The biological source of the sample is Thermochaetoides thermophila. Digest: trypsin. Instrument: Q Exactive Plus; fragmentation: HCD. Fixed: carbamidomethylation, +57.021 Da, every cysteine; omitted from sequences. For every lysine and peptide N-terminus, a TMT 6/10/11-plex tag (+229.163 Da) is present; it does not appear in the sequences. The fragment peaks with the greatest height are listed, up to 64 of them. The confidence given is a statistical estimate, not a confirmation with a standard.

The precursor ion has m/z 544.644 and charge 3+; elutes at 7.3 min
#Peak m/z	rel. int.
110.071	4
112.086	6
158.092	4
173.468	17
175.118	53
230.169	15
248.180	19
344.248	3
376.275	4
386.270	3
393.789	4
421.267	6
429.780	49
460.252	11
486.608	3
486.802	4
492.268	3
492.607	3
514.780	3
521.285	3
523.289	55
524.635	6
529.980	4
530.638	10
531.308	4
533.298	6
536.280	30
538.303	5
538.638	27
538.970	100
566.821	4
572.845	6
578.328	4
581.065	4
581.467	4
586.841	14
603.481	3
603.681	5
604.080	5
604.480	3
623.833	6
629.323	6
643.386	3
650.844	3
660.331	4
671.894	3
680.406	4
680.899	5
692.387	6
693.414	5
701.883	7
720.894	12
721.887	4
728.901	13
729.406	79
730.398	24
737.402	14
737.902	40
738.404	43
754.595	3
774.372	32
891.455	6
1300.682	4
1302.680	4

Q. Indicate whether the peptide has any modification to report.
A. No modification to report.

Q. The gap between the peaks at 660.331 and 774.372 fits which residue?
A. Observed 114.041, residue mass 114.043, matched to asparagine (N).

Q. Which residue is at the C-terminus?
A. R (arginine).

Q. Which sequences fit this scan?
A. RKDNAELGDR
Certainty: confident

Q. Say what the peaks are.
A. 175.118 y1, 460.252 y4, 660.331 y6, 774.372 y7, 623.833 y9^2+, 386.270 b1, 429.780 b3^2+, 486.802 b4^2+, 586.841 b6^2+, 643.386 b7^2+, 671.894 b8^2+, 729.406 b9^2+, 158.092 y1-NH3, 421.267 b3-NH3^2+, 578.328 b6-NH3^2+, 720.894 b9-NH3^2+, 538.638 precursor-H2O^3+, 538.970 precursor-NH3^3+, 112.086 Imm-R-NH3, 230.169 whole tag

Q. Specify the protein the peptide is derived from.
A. Putative transcription elongation factor (CTHT_0060860, G0SF55, Chaetomium thermophilum), residues 202 to 211.

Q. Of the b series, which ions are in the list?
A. b1, b3, b4, b6, b7, b8 and b9.

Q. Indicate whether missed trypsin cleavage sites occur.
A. 2 in total, after R1 and K2.